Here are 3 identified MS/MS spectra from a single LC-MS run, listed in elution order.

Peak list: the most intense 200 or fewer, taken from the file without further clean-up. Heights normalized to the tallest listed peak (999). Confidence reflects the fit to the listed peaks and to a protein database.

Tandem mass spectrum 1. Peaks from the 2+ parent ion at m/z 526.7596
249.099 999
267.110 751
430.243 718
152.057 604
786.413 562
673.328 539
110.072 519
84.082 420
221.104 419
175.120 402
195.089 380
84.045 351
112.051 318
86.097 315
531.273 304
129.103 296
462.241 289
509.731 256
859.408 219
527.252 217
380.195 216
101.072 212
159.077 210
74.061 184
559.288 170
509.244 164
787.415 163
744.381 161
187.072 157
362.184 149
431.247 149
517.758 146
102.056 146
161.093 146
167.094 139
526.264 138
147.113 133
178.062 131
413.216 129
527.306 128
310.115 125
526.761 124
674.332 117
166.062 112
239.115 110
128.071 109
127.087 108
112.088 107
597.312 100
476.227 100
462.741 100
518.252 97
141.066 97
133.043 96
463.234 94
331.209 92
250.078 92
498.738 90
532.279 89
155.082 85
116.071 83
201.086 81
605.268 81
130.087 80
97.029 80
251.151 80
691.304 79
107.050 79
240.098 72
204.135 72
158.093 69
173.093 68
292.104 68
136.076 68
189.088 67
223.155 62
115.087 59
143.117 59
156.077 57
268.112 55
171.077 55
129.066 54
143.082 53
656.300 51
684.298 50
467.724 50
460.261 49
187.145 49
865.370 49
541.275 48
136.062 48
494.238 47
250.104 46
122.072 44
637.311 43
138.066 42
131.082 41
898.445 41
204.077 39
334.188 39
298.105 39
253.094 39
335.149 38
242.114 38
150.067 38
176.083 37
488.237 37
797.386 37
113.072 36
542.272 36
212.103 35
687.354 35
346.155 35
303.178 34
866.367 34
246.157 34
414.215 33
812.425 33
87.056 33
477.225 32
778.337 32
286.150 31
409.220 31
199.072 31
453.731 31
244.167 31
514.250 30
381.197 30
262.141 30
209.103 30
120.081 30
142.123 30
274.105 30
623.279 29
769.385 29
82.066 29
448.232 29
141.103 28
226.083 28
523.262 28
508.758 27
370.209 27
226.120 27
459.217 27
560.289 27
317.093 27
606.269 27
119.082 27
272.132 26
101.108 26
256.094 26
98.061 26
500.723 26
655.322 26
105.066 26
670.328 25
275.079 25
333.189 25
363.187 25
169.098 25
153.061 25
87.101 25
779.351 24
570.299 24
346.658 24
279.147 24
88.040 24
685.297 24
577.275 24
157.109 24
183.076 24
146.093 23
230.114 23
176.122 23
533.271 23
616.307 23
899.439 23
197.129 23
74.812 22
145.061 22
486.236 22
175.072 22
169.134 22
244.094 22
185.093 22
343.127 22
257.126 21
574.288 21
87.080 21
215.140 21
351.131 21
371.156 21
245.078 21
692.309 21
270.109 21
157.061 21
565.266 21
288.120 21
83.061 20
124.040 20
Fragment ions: 175.120 = y1 +R; 333.189 = y3 +GT; 430.243 = y4 +P; 559.288 = y5 +E; 673.328 = y6 +N; 786.413 = y7 +L; 462.241 = y8++ +H; 267.110 = b2 +EH; 380.195 = b3 +L; 494.238 = b4 +N; 623.279 = b5 +E; 157.109 = y1-H2O; 158.093 = y1-NH3; 413.216 = y4-NH3; 541.275 = y5-H2O; 655.322 = y6-H2O; 656.300 = y6-NH3; 769.385 = y7-NH3; 453.731 = y8-NH3++; 249.099 = b2-H2O; 362.184 = b3-H2O; 476.227 = b4-H2O; 605.268 = b5-H2O; 102.056 = a1; 239.115 = a2; 517.758 = parent-H2O++; 518.252 = parent-NH3++; 526.761 = parent++; 127.087 = int. PG-CO; 131.082 = int. GT-CO; 141.066 = int. GT-H2O; 155.082 = int. PG; 159.077 = int. GT; 223.155 = int. HL-CO; 226.083 = int. NE-H2O; 244.094 = int. NE; 251.151 = int. HL; 74.061 = T immonium; 84.045 = E-H2O immonium; 86.097 = L/I immonium; 87.056 = N immonium; 110.072 = H immonium; 112.088 = R-NH3 immonium; 87.101 = L/I immonium isotope; 176.122 = y1 isotope; 250.104 = b2-H2O isotope; 268.112 = b2 isotope; 363.187 = b3-H2O isotope; 381.197 = b3 isotope; 431.247 = y4 isotope; 462.741 = y8++ isotope; 560.289 = y5 isotope; 606.269 = b5-H2O isotope; 674.332 = y6 isotope; 787.415 = y7 isotope
Match: EHLNEPGTR, probability 0.99

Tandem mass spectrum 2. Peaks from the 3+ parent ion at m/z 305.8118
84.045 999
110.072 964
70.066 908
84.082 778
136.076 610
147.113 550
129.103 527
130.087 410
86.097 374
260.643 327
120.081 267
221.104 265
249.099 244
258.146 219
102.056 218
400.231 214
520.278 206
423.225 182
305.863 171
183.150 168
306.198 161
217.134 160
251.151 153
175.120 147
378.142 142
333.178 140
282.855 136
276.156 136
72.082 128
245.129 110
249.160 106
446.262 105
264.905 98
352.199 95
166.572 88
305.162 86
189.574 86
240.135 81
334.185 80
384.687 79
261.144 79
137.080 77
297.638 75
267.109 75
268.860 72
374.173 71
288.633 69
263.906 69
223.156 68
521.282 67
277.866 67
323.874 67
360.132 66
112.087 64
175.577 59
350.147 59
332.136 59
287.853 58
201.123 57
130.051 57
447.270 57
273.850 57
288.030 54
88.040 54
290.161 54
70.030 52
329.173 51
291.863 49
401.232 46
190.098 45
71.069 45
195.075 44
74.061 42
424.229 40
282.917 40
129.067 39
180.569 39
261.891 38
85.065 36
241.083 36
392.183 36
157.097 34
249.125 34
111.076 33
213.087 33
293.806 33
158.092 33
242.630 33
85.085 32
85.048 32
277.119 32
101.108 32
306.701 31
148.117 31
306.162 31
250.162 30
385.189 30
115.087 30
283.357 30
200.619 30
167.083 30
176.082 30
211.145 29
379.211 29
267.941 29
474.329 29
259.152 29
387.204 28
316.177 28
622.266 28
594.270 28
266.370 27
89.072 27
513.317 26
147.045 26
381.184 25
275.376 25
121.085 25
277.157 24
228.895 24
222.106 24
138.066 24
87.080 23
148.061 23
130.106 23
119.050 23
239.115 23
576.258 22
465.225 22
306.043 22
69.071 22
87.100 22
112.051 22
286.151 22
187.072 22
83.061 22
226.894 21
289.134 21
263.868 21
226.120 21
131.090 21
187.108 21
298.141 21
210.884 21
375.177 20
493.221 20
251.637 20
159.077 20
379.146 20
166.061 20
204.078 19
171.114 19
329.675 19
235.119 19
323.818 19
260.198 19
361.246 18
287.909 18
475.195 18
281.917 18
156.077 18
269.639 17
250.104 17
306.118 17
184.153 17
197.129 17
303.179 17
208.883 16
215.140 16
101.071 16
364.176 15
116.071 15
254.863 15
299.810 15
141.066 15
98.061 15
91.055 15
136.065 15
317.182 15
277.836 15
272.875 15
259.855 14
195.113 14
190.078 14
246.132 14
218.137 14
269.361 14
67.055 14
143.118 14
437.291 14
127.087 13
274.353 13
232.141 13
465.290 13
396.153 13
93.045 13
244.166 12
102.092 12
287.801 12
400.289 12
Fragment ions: 147.113 = y1 +K; 74.061 = y1++; 276.156 = y2 +E; 423.225 = y3 +F; 520.278 = y4 +P; 260.643 = y4++; 329.173 = y5++ +H; 396.153 = b3 +EEH; 129.103 = y1-H2O; 130.087 = y1-NH3; 258.146 = y2-H2O; 251.637 = y4-H2O++; 384.687 = y6-H2O++; 241.083 = b2-H2O; 378.142 = b3-H2O; 189.574 = b3-H2O++; 475.195 = b4-H2O; 622.266 = b5-H2O; 102.056 = a1; 299.810 = parent-H2O+++; 374.173 = int. PFE; 70.066 = P immonium; 84.045 = E-H2O immonium; 84.082 = K-NH3 immonium; 101.108 = K immonium; 110.072 = H immonium; 120.081 = F immonium; 71.069 = P immonium isotope; 85.048 = E-H2O immonium isotope; 85.085 = K-NH3 immonium isotope; 111.076 = H immonium isotope; 121.085 = F immonium isotope; 130.106 = y1-H2O isotope; 131.090 = y1-NH3 isotope; 148.117 = y1 isotope; 259.152 = y2-H2O isotope; 261.144 = y4++ isotope; 277.157 = y2 isotope; 329.675 = y5++ isotope; 375.177 = int. PFE isotope; 379.146 = b3-H2O isotope; 385.189 = y6-H2O++ isotope; 424.229 = y3 isotope; 521.282 = y4 isotope
Match: EEHPFEK, probability 0.99

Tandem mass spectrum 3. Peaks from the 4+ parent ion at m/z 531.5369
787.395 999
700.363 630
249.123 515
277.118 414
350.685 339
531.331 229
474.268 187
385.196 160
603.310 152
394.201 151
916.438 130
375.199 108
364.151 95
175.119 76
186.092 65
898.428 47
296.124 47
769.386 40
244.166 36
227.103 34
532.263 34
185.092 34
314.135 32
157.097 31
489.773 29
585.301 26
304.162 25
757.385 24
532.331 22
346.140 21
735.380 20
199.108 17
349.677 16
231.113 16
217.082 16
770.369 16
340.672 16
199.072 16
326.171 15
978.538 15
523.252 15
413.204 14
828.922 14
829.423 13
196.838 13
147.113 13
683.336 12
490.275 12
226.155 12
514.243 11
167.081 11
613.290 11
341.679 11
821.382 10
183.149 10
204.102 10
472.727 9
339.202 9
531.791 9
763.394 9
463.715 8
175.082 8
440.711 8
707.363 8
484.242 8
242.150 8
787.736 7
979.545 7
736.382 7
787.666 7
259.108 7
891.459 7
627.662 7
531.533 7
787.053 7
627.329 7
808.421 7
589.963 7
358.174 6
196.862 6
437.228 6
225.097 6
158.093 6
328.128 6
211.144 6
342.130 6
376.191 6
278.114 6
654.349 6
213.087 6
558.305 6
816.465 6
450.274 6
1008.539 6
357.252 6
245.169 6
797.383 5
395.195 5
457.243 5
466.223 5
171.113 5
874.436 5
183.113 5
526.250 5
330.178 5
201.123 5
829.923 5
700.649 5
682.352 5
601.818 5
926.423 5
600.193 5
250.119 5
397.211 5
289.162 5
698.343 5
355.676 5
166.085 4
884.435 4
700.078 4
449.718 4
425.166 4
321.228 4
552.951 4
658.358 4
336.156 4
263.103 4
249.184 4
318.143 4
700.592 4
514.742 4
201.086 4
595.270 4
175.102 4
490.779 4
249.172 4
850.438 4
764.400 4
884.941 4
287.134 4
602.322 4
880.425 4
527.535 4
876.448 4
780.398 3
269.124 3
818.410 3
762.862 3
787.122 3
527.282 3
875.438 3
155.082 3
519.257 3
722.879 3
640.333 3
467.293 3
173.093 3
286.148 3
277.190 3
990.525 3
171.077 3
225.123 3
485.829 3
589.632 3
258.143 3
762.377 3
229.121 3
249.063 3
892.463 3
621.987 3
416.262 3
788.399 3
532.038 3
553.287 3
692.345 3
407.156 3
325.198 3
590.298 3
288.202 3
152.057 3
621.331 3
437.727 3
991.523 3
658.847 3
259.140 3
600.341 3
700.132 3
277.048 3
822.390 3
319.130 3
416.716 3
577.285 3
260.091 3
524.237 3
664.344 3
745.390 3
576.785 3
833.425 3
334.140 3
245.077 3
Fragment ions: 147.113 = y1 +K; 244.166 = y2 +P; 654.349 = y6; 978.538 = y9 +PAR; 489.773 = y9++; 558.305 = y10++ +H; 601.818 = y11++ +S; 658.358 = y12++ +L; 722.879 = y13++ +E; 780.398 = y14++ +D; 828.922 = y15++ +P; 552.951 = y15+++; 226.155 = b2 +KP; 808.421 = b7; 1008.539 = b9 +LS; 627.329 = b17+++; 397.211 = y7-NH3++; 884.435 = y16-NH3++; 321.228 = b3-H2O; 450.274 = b4-NH3; 990.525 = b9-H2O; 527.282 = parent-NH3++++; 245.169 = y2 isotope; 490.275 = y9++ isotope; 490.779 = y9++ 2nd isotope; 527.535 = parent-NH3++++ isotope; 553.287 = y15+++ isotope; 602.322 = y11++ isotope; 627.662 = b17+++ isotope; 829.423 = y15++ isotope; 829.923 = y15++ 2nd isotope; 884.941 = y16-NH3++ isotope; 979.545 = y9 isotope; 991.523 = b9-H2O isotope
Match: KPLQPDELSHPARPPSEPK, probability 0.90
Probably co-isolated: FESPEVAER/2 at m/z 532.26, with 175.119 = y1; 277.118 = b2; 304.162 = y2; 364.151 = b3; 375.199 = y3; 474.268 = y4; 603.310 = y5; 700.363 = y6; 787.395 = y7; 916.438 = y8

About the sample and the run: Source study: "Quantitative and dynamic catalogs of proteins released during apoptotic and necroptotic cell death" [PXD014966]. The sample analysed here came from Homo sapiens. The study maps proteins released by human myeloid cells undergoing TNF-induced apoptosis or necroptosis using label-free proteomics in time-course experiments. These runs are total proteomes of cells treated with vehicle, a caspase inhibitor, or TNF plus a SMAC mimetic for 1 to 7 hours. Sample details: time: 3 h; method: label-free. Protein cleavage by trypsin. How were the ions fragmented? By HCD.